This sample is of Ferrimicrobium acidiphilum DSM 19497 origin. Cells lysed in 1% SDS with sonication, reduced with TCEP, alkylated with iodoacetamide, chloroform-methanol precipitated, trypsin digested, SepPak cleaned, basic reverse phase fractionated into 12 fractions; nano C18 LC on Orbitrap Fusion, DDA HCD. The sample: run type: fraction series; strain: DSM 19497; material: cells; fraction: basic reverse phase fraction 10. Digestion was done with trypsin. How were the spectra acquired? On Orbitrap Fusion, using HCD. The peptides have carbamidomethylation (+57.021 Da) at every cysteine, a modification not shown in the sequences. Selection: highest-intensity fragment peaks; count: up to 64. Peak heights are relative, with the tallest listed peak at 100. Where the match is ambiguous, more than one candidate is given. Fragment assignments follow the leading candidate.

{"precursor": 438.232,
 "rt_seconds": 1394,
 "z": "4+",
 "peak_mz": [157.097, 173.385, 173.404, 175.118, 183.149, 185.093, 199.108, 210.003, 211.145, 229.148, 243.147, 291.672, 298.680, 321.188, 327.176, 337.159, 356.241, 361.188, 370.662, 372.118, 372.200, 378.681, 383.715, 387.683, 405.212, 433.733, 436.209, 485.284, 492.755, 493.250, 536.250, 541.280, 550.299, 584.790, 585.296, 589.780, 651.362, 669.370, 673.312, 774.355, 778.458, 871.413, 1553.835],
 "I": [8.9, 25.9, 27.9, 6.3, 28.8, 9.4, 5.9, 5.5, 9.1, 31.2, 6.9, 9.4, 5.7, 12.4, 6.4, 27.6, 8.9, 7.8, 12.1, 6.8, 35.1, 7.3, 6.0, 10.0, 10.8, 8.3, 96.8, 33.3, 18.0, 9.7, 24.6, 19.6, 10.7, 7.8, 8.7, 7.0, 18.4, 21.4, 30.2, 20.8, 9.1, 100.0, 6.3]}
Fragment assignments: 175.118 -> y1 | 405.212 -> y3 | 536.250 -> y4 | 673.312 -> y5 | 337.159 -> y5++ | 774.355 -> y6 | 387.683 -> y6++ | 871.413 -> y7 | 436.209 -> y7++ | 492.755 -> y8++ | 541.280 -> y9++ | 361.188 -> y9+++ | 584.790 -> y10++ | 550.299 -> y14+++ | 372.200 -> b3 | 485.284 -> b4 | 243.147 -> b4++ | 291.672 -> b5++ | 669.370 -> b6 | 383.715 -> b7++ | 378.681 -> y6-H2O++ | 651.362 -> b6-H2O | 433.733 -> precursor-H2O++++ | 157.097 -> int PS-CO | 183.149 -> int IP-CO | 185.093 -> int PS | 199.108 -> int PT | 211.145 -> int IP | 585.296 -> y10++ M+1
Putative peptide: TNRIPSPLPTHMTER
Match probability: 99%
Modifications: none | Chemical formula: C74H124N24O23S | Calculated monoisotopic mass: 1748.8992 Da | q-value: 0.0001 | Species: Ferrimicrobium acidiphilum | Observed mass: 1748.899 Da